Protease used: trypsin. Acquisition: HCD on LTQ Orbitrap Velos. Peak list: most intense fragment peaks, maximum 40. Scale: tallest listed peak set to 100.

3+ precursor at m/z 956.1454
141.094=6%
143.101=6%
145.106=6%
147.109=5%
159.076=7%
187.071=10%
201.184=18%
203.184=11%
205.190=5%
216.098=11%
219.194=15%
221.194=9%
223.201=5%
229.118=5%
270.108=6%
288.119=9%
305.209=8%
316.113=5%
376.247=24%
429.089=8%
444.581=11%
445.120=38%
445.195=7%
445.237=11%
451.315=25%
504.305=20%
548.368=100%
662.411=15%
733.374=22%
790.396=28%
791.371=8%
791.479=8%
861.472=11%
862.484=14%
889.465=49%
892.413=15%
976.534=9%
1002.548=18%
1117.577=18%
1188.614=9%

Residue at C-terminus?
K (lysine).

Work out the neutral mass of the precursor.
2865.414 Da; that is (m/z − 1.00728) times 3.

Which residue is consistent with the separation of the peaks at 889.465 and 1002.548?
gap=113.083; residue=leucine or isoleucine (L/I); residue mass=113.084

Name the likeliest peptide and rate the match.
(+304.21)-AQGGDGVLDATGEEANTNAENPK(+304.21) (almost certain, 99%)

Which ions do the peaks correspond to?
ion	m/z
y1	451.315
y2	548.368
y3	662.411
y5	862.484
y6	976.534
b1	376.247
b2	504.305
b5	733.374
b6	790.396
b7	889.465
b8	1002.548
b9	1117.577
b10	1188.614
a7	861.472
TG internal	159.076
DA internal	187.071
NT internal	216.098
LD internal	229.118
DAT-H2O internal	270.108
DAT internal	288.119
GEE internal	316.113
tag ion	305.209

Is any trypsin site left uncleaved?
None present.